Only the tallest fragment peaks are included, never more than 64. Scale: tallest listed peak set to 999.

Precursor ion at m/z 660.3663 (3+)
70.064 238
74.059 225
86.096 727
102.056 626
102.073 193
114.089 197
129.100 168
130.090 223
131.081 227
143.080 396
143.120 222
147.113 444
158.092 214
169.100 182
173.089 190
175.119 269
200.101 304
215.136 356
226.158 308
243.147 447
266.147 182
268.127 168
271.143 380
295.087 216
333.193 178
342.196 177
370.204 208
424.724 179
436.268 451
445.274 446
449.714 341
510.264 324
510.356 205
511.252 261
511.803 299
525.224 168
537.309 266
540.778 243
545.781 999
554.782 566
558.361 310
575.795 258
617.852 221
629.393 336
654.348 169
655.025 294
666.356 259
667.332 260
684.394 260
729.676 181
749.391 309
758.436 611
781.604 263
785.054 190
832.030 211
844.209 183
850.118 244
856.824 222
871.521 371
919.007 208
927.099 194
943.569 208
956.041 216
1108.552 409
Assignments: {"y1 +K": 147.113, "y1^2+": 74.059, "y4 +NAL": 445.274, "y5 +L": 558.361, "y6 +A": 629.393, "y7 +E": 758.436, "y8 +I": 871.521, "y8^2+": 436.268, "y18^2+": 919.007, "b2 +AA": 143.080, "b3 +G": 200.101, "b4 +A": 271.143, "b12": 1108.552, "b12^2+": 554.782, "y1-H2O": 129.100, "b11-H2O^2+": 510.264, "b12-H2O^2+": 545.781, "b14-NH3^2+": 667.332, "prec-H2O^3+": 654.348, "int TA": 173.089, "int ALNA": 370.204, "immonium P": 70.064, "immonium L/I": 86.096}
Matches:
1. AAGAPKPDVETAIEALNALK (0.90)
Modified residues: none
Molecular formula: C87H147N23O29
Calculated mass: 1978.0735 Da
Intensity explained: 46%
Bond coverage: 9 of 19

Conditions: This one is from Morus alba. Conditions of this sample: material: suspension culture cells; extract: total protein, phenol extraction, tryptic digest; treatment: control (unelicited); time: 72 h. Proteins were subjected to digestion with trypsin. Spectra were recorded on 6550 iFunnel Q-TOF LC/MS using CID fragmentation.